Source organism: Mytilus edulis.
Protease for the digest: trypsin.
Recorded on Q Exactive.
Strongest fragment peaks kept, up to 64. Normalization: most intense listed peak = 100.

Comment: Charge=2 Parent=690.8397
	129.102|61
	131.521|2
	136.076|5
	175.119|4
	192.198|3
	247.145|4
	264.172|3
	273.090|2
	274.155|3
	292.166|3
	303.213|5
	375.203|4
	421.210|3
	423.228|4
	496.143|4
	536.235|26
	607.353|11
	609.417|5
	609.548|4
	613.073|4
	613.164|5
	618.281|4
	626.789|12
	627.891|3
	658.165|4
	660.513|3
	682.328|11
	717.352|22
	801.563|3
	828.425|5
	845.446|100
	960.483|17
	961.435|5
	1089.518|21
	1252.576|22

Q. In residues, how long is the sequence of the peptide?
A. Residues: 11.

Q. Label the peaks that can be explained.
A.
129.102: y1-H2O
136.076: imm(Y)
264.172: a2
274.155: b2-H2O
292.166: b2
303.213: y2
421.210: b3
423.228: y7++
536.235: b4
618.281: y10-NH3++
626.789: y10++
682.328: parent-NH3++
828.425: y7-NH3
845.446: y7
960.483: y8
1089.518: y9
1252.576: y10

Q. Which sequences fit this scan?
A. KYEDPTTNERK
Confidence: 0.99

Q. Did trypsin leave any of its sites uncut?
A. Count: 2. Location: after K1 and R10.

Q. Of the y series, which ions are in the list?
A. y2, y7, y8, y9 and y10.

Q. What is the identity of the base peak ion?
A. The signal at m/z 845.446 corresponds to y7, namely the last 7 residues (PTTNERK), charge 1+.

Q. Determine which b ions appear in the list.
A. b2, b3 and b4.